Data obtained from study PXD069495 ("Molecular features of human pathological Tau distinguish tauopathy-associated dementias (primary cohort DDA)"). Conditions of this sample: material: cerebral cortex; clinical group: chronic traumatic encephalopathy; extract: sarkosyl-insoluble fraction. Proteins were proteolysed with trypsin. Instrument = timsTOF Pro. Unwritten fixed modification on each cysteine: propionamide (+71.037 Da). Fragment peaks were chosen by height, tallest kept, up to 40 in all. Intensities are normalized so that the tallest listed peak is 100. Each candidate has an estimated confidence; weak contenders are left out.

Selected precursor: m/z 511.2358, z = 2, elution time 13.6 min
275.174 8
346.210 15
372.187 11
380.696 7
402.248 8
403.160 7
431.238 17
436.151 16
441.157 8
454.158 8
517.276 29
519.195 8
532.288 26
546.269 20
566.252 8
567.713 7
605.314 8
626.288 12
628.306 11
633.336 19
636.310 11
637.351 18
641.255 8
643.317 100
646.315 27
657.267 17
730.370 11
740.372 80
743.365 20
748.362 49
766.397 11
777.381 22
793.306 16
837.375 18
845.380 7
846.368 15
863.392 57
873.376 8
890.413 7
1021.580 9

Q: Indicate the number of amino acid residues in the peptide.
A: It contains 9 residues.

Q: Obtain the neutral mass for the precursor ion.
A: 1020.457 Da; that is (m/z − 1.00728) times 2.

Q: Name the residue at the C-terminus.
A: Lysine, i.e. K.

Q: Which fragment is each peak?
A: 275.174 is y2 +QK; 346.210 is y3 +A; 532.288 is y4 +W; 633.336 is y5 +T; 748.362 is y6 +D; 863.392 is y7 +D; 845.380 is y7-H2O; 846.368 is y7-NH3; 403.160 is internal-DTW

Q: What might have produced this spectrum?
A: GTDDTWAQK, 99%